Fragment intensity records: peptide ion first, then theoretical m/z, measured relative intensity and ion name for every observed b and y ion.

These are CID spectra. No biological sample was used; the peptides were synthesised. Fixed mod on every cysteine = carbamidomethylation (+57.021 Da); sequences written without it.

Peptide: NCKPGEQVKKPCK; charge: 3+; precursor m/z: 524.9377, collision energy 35
154.075:0.01 [y2++]|202.092:0.01 [b3++]|275.081:0.25 [b2]|279.129:0.01 [b5++]|307.143:0.02 [y2]|330.697:0.03 [y5++]|343.650:0.01 [b6++]|403.176:0.05 [b3]|404.196:0.13 [y3]|407.679:0.03 [b7++]|
444.260:0.11 [y7++]|457.213:0.04 [b8++]|500.229:0.06 [b4]|508.781:0.05 [y8++]|521.261:0.01 [b9++]|532.291:0.08 [y4]|537.292:0.01 [y9++]|557.250:0.01 [b5]|585.819:1.00 [y10++]|649.866:0.79 [y11++]|
660.386:0.11 [y5]|686.293:0.08 [b6]|729.881:0.14 [y12++]|759.455:0.06 [y6]|814.351:0.03 [b7]|887.513:0.01 [y7]|913.420:0.04 [b8]|1041.515:0.01 [b9]|1073.577:0.01 [y9]|1169.609:0.01 [b10]|
1170.630:0.01 [y10]

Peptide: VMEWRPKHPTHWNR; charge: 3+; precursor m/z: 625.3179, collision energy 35
175.119:0.01 [y1]|231.116:0.14 [b2]|238.124:0.01 [y3++]|289.162:0.03 [y2]|306.654:0.23 [y4++]|357.178:0.07 [y5++]|360.159:0.03 [b3]|400.200:0.02 [b6++]|405.704:0.71 [y6++]|464.247:0.08 [b7++]|
474.233:0.45 [y7++]|475.241:0.30 [y3]|532.777:0.39 [b8++]|538.281:0.07 [y8++]|546.238:0.17 [b4]|581.303:0.18 [b9++]|586.807:0.10 [y9++]|612.300:0.38 [y4]|631.827:0.02 [b10++]|664.858:0.04 [y10++]|
700.356:0.10 [b11++]|702.339:0.12 [b5]|713.348:0.13 [y5]|757.897:0.40 [y11++]|793.396:0.08 [b12++]|799.392:0.02 [b6]|810.401:0.92 [y6]|822.419:1.00 [y12++]|850.417:0.17 [b13++]|887.939:0.22 [y13++]|
927.487:0.39 [b7]|947.459:0.09 [y7]|1064.546:0.60 [b8]|1075.554:0.03 [y8]|1161.599:0.01 [b9]|1172.607:0.01 [y9]

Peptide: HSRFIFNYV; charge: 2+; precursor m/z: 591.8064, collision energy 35
225.098:0.01 [b2]|281.150:0.06 [y2]|321.180:0.03 [b5++]|381.199:0.01 [b3]|394.714:0.03 [b6++]|395.193:0.03 [y3]|451.735:0.34 [b7++]|523.277:0.01 [y8++]|528.268:0.02 [b4]|533.267:1.00 [b8++]|
542.261:0.09 [y4]|641.352:0.12 [b5]|655.345:0.01 [y5]|788.420:0.09 [b6]|802.413:0.01 [y6]|902.463:0.11 [b7]|958.515:0.03 [y7]|1045.547:0.06 [y8]|1065.526:0.01 [b8]

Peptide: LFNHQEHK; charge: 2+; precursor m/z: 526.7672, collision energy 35
261.160:0.23 [b2]|271.140:0.03 [y4++]|284.172:0.38 [y2]|339.670:0.13 [y5++]|375.203:0.12 [b3]|385.185:0.06 [b6++]|396.691:0.93 [y6++]|413.214:0.28 [y3]|453.714:0.86 [b7++]|470.225:0.76 [y7++]|
512.262:0.62 [b4]|541.273:0.26 [y4]|640.320:0.23 [b5]|678.332:0.51 [y5]|769.363:1.00 [b6]|792.375:0.77 [y6]|906.422:0.84 [b7]|939.443:0.07 [y7]

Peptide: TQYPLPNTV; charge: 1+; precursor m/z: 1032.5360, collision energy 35
333.177:0.01 [y3]|393.177:0.05 [b3]|430.230:0.43 [y4]|490.230:0.02 [b4]|543.314:0.02 [y5]|603.314:0.24 [b5]|640.366:1.00 [y6]|700.366:0.01 [b6]|803.430:0.60 [y7]|814.409:0.07 [b7]|
915.457:0.15 [b8]|931.488:0.01 [y8]

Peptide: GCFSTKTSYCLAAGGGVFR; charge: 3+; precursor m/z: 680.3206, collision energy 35
211.132:0.01 [y3++]|218.059:0.01 [b2]|268.153:0.01 [y5++]|322.187:0.08 [y2]|332.182:0.01 [y7++]|341.155:0.01 [b6++]|365.128:0.01 [b3]|367.701:0.03 [y8++]|421.256:0.06 [y3]|424.243:0.03 [y9++]|
435.195:0.01 [b8++]|452.160:0.04 [b4]|478.277:0.19 [y4]|504.258:0.04 [y10++]|535.299:0.41 [y5]|553.208:0.06 [b5]|585.790:0.08 [y11++]|592.320:1.00 [y6]|596.742:0.07 [b10++]|653.284:0.35 [b11++]|
663.357:0.68 [y7]|688.802:0.08 [b12++]|724.321:0.67 [b13++]|734.394:0.37 [y8]|743.877:0.12 [y14++]|752.832:0.23 [b14++]|781.342:0.21 [b15++]|782.350:0.06 [b7]|794.401:0.07 [y15++]|809.853:0.11 [b16++]|
837.917:0.06 [y16++]|847.478:0.08 [y9]|859.387:0.10 [b17++]|869.382:0.07 [b8]|911.451:0.21 [y17++]|932.921:0.09 [b18++]|991.467:0.04 [y18++]|1007.509:0.04 [y10]|1032.446:0.02 [b9]|1170.572:0.01 [y11]|
1192.476:0.01 [b10]|1257.604:0.01 [y12]|1305.560:0.02 [b11]|1358.652:0.01 [y13]|1376.597:0.01 [b12]

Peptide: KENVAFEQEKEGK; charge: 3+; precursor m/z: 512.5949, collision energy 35
147.113:0.01 [y1]|167.092:0.01 [y3++]|204.134:0.38 [y2]|231.140:0.05 [y4++]|236.132:0.01 [b4++]|258.145:0.06 [b2]|271.650:0.01 [b5++]|295.661:0.01 [y5++]|333.177:0.08 [y3]|345.184:0.01 [b6++]|
359.690:0.07 [y6++]|372.188:0.02 [b3]|409.706:0.02 [b7++]|424.211:0.08 [y7++]|461.272:0.14 [y4]|471.256:0.16 [b4]|473.735:0.01 [b8++]|497.746:0.16 [y8++]|538.256:0.02 [b9++]|542.293:0.28 [b5]|
582.798:0.08 [y10++]|590.314:0.24 [y5]|602.304:0.03 [b10++]|639.820:0.37 [y11++]|666.825:0.55 [b11++]|689.362:0.24 [b6]|695.336:0.53 [b12++]|704.341:1.00 [y12++]|718.373:0.25 [y6]|818.404:0.14 [b7]|
847.416:0.14 [y7]|946.463:0.03 [b8]|994.484:0.11 [y8]|1065.521:0.07 [y9]|1075.505:0.09 [b9]|1164.589:0.01 [y10]|1203.600:0.01 [b10]

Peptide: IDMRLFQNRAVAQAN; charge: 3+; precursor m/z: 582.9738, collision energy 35
204.098:0.03 [y2]|229.118:0.01 [b2]|315.176:0.01 [b5++]|332.156:0.01 [y3]|360.159:0.01 [b3]|365.204:0.01 [y7++]|403.194:0.04 [y4]|422.225:0.01 [y8++]|486.254:0.02 [y9++]|502.262:0.02 [y5]|
509.761:0.21 [b8++]|516.260:0.05 [b4]|559.789:0.02 [y10++]|573.299:0.06 [y6]|616.331:0.01 [y11++]|623.330:0.02 [b10++]|629.344:0.01 [b5]|672.864:0.34 [b11++]|694.381:0.01 [y12++]|708.382:0.16 [b12++]|
729.400:0.01 [y7]|759.902:0.03 [y13++]|772.412:0.59 [b13++]|776.412:0.01 [b6]|807.930:1.00 [b14++]|817.415:0.01 [y14++]|843.443:0.01 [y8]|904.471:0.01 [b7]|1018.514:0.01 [b8]

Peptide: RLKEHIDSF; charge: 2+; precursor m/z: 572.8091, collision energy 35
166.086:0.02 [y1]|253.118:0.07 [y2]|264.169:0.01 [b4++]|270.192:0.02 [b2]|309.648:0.01 [y5++]|332.698:0.07 [b5++]|368.145:0.03 [y3]|374.169:0.01 [y6++]|389.240:0.50 [b6++]|398.287:0.12 [b3]|
438.217:0.14 [y7++]|446.754:1.00 [b7++]|481.229:0.21 [y4]|490.270:0.67 [b8++]|494.759:0.01 [y8++]|527.330:0.13 [b4]|618.288:0.11 [y5]|664.389:0.21 [b5]|747.331:0.03 [y6]|777.473:0.22 [b6]|
875.426:0.02 [y7]|892.500:0.08 [b7]|979.532:0.01 [b8]|988.510:0.02 [y8]

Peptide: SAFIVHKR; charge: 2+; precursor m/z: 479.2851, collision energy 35
159.076:0.05 [b2]|175.119:0.21 [y1]|270.174:0.03 [y4++]|303.214:0.23 [y2]|306.145:0.54 [b3]|326.716:0.17 [y5++]|328.182:0.03 [b6++]|392.229:0.11 [b7++]|400.250:0.91 [y6++]|419.229:0.44 [b4]|
435.769:0.36 [y7++]|440.273:0.72 [y3]|518.297:0.07 [b5]|539.341:1.00 [y4]|652.425:0.51 [y5]|655.356:0.15 [b6]|783.451:0.27 [b7]|799.494:0.24 [y6]|870.531:0.13 [y7]

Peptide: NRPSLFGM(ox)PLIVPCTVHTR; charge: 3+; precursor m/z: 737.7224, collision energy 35
228.122:0.01 [b4++]|271.151:0.02 [b2]|276.167:0.01 [y2]|284.664:0.01 [b5++]|307.174:0.01 [y5++]|358.198:0.01 [b6++]|368.204:0.01 [b3]|386.709:0.02 [b7++]|387.190:0.02 [y6++]|413.226:0.03 [y3]|
435.716:0.35 [y7++]|455.236:0.01 [b4]|460.226:0.07 [b8++]|485.250:0.10 [y8++]|508.753:0.06 [b9++]|512.294:0.03 [y4]|541.792:0.03 [y9++]|565.295:0.41 [b10++]|568.320:0.04 [b5]|598.334:0.05 [y10++]|
613.342:0.14 [y5]|621.837:0.42 [b11++]|646.861:0.21 [y11++]|671.371:0.50 [b12++]|715.389:0.04 [b6]|720.379:0.16 [y12++]|748.889:0.01 [y13++]|772.410:0.05 [b7]|773.372:0.06 [y6]|799.913:0.08 [b14++]|
822.423:0.03 [y14++]|850.437:0.03 [b15++]|870.425:1.00 [y7]|899.971:0.04 [b16++]|919.445:0.31 [b8]|922.482:0.01 [y16++]|968.500:0.04 [b17++]|969.493:0.40 [y8]|1016.498:0.01 [b9]|1019.024:0.02 [b18++]|
1049.058:0.01 [y18++]|1082.578:0.19 [y9]|1129.582:0.06 [b10]|1195.662:0.01 [y10]|1242.666:0.07 [b11]|1292.714:0.04 [y11]|1341.735:0.13 [b12]|1798.934:0.01 [b16]

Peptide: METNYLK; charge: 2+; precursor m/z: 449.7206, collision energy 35
147.113:0.03 [y1]|260.197:0.03 [y2]|261.090:0.31 [b2]|319.679:0.01 [y5++]|362.138:0.03 [b3]|384.200:0.01 [y6++]|423.260:0.02 [y3]|476.181:0.01 [b4]|537.303:0.05 [y4]|638.351:1.00 [y5]|
639.244:0.25 [b5]|752.328:0.04 [b6]|767.393:0.41 [y6]